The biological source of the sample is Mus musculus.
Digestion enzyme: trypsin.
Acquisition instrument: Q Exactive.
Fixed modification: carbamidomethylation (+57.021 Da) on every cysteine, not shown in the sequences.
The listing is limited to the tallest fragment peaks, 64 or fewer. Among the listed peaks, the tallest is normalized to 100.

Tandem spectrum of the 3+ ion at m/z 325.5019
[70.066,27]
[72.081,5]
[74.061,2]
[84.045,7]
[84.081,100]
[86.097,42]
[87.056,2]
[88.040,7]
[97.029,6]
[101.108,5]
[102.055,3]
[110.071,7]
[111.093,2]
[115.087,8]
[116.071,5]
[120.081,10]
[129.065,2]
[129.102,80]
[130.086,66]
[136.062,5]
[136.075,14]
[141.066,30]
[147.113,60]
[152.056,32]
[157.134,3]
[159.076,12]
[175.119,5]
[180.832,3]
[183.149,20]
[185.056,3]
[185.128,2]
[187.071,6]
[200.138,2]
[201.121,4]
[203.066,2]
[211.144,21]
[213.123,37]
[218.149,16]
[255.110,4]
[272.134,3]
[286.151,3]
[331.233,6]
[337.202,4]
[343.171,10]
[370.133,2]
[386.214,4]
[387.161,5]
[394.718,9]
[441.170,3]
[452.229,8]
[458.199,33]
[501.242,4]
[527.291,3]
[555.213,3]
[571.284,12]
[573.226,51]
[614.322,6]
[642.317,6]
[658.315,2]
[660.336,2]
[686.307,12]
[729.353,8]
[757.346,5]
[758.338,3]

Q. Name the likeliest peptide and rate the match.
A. ADDRADLAK (near certain)

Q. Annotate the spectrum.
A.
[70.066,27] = ?
[72.081,5] = ?
[74.061,2] = y1++
[84.045,7] = ?
[84.081,100] = K-NH3 immonium
[86.097,42] = L/I immonium
[87.056,2] = ?
[88.040,7] = D immonium
[97.029,6] = ?
[101.108,5] = K immonium
[102.055,3] = ?
[110.071,7] = ?
[111.093,2] = ?
[115.087,8] = ?
[116.071,5] = ?
[120.081,10] = ?
[129.065,2] = ?
[129.102,80] = y1-H2O
[130.086,66] = y1-NH3
[136.062,5] = ?
[136.075,14] = ?
[141.066,30] = ?
[147.113,60] = y1
[152.056,32] = ?
[157.134,3] = ?
[159.076,12] = a2
[175.119,5] = ?
[180.832,3] = ?
[183.149,20] = ?
[185.056,3] = ?
[185.128,2] = ?
[187.071,6] = b2
[200.138,2] = y2-H2O
[201.121,4] = y2-NH3
[203.066,2] = ?
[211.144,21] = ?
[213.123,37] = ?
[218.149,16] = y2
[255.110,4] = ?
[272.134,3] = ?
[286.151,3] = ?
[331.233,6] = y3
[337.202,4] = y6++
[343.171,10] = int DRA
[370.133,2] = ?
[386.214,4] = ?
[387.161,5] = int DDR
[394.718,9] = y7++
[441.170,3] = b4-NH3
[452.229,8] = y8++
[458.199,33] = b4
[501.242,4] = ?
[527.291,3] = ?
[555.213,3] = ?
[571.284,12] = ?
[573.226,51] = ?
[614.322,6] = ?
[642.317,6] = ?
[658.315,2] = ?
[660.336,2] = ?
[686.307,12] = ?
[729.353,8] = a7
[757.346,5] = b7
[758.338,3] = ?